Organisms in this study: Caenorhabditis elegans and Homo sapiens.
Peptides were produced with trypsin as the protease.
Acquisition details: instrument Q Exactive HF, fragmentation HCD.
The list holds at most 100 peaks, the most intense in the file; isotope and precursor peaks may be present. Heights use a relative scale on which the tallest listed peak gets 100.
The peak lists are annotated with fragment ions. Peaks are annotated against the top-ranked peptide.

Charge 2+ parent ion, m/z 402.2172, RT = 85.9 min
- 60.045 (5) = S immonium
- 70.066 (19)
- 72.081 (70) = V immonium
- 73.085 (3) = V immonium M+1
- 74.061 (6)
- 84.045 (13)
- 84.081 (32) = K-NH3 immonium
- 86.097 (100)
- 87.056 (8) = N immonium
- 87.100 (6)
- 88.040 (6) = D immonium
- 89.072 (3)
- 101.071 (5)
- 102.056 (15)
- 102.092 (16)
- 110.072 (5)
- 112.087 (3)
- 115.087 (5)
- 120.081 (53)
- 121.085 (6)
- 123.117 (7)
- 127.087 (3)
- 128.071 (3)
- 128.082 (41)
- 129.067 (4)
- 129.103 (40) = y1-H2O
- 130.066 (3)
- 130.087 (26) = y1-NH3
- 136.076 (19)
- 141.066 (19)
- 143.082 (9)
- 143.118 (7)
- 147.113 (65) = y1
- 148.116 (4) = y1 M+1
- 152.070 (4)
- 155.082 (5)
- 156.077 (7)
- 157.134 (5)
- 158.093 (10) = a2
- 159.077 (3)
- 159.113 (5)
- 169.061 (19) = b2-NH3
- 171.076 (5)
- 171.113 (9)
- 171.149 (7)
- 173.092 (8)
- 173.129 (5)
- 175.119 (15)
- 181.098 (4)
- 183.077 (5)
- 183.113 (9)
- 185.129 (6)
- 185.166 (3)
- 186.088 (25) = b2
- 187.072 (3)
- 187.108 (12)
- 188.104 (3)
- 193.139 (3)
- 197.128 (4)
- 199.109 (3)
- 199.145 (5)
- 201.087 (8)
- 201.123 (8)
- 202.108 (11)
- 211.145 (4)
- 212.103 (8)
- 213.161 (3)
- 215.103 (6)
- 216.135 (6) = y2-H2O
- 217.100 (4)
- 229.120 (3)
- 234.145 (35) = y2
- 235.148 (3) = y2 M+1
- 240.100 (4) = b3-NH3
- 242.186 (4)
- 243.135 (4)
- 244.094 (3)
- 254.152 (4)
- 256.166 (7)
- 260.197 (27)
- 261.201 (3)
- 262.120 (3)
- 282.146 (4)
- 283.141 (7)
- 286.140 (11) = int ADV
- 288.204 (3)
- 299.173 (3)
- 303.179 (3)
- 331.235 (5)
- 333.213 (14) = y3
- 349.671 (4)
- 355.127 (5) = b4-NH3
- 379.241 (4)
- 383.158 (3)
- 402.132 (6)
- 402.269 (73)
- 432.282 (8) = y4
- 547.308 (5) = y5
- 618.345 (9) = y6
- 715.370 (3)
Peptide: ANADVVSK
Est. probability: 0.99
Elemental formula: C33H58N10O13
Mass error: +1.7 ppm
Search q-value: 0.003
Source protein: ATP synthase-coupling factor 6, mitochondrial (atp-4, O16517)
Residues: 65-72
Neutral mass: 802.420 Da
Termini: one end was not made by the enzyme